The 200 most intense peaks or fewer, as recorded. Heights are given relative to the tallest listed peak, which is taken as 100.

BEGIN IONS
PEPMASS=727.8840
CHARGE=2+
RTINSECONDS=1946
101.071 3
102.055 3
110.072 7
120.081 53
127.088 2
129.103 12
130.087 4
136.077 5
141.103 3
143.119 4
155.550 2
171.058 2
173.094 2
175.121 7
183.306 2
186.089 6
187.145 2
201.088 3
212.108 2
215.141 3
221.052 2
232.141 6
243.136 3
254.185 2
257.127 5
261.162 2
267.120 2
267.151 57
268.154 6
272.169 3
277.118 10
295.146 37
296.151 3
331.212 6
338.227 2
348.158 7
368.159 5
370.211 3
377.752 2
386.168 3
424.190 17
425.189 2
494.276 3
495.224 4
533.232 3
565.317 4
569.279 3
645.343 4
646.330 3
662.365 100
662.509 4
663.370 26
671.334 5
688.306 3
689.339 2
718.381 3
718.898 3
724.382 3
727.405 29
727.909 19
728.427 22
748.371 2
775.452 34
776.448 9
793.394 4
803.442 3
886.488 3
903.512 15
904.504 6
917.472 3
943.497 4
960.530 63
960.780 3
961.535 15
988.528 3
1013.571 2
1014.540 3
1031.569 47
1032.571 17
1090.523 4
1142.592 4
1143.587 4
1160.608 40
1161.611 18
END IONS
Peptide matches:
* FFEAGQLPAYVGR (prob. 99%)
PTMs: none | Formula: C69H99N17O18 | Calculated mass: 1453.7354 Da | Cleavages seen: 11 of 12 | Protein: Ribosome maturation factor RimP (rimP, A0A4P6HIA5)
Fragment annotation: [(101.071, "imm. Q"), (102.055, "imm. E"), (120.081, "imm. F"), (136.077, "imm. Y"), (173.094, "int EA-CO"), (175.121, "y1"), (186.089, "int GQ"), (201.088, "int EA"), (232.141, "y2"), (257.127, "int AGQ"), (267.151, "a2"), (268.154, "a2 isotope"), (277.118, "int FE"), (295.146, "b2"), (296.151, "b2 isotope"), (331.212, "y3"), (348.158, "int FEA"), (370.211, "int AGQL"), (386.168, "int EAGQ"), (424.190, "b3"), (425.189, "b3 isotope"), (494.276, "y4"), (495.224, "b4"), (565.317, "y5"), (645.343, "y6-NH3"), (662.365, "y6"), (663.370, "y6 isotope"), (775.452, "y7"), (776.448, "y7 isotope"), (793.394, "b7"), (886.488, "y8-NH3"), (903.512, "y8"), (943.497, "y9-NH3"), (960.530, "y9"), (961.535, "y9 isotope"), (1014.540, "y10-NH3"), (1031.569, "y10"), (1032.571, "y10 isotope"), (1142.592, "y11-H2O"), (1143.587, "y11-H2O isotope"), (1160.608, "y11"), (1161.611, "y11 isotope")]

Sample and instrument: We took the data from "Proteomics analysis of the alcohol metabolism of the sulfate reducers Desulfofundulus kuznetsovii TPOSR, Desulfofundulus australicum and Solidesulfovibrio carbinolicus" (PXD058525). Experimental condition: material: cells; genotype: wild type; treatment: electron donor: methanol; dose: 20 mM; medium: sulfate basal medium with cobalt and vitamin B12; time: mid-exponential phase. Proteins were cut into peptides with trypsin. Fragmentation by HCD; spectra measured on Orbitrap Exploris 480.